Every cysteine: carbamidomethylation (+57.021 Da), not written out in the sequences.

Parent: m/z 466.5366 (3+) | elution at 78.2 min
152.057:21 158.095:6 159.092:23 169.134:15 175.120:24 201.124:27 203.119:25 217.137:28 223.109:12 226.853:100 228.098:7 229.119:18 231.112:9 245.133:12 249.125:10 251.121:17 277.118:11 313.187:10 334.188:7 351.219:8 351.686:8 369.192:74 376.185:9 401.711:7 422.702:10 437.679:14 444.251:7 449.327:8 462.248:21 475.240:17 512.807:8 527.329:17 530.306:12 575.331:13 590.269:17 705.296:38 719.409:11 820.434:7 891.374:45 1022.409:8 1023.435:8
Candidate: VEFMWDDYHR
How sure: 99%
Alternative assignments: -
Modifications: none
Theoretical neutral mass: 1396.5870 Da
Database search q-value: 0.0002
Protein's organism: Escherichia coli
Precursor neutral mass: 1396.588 Da
Order not fixed by the main ion series: V1-E2, Y8-H9
Ions assigned: 175.120 [y1], 475.240 [y3], 590.269 [y4], 705.296 [y5], 891.374 [y6], 1022.409 [y7], 229.119 [b2], 376.185 [b3], 158.095 [y1-NH3], 437.679 [y6-NH3++], 201.124 [a2], 159.092 [imm. W]

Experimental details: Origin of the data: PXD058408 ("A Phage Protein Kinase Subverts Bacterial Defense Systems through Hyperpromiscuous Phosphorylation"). Biological source: Escherichia coli. Sample details: material: cells. The digestion used trypsin. MS/MS fragmentation: HCD.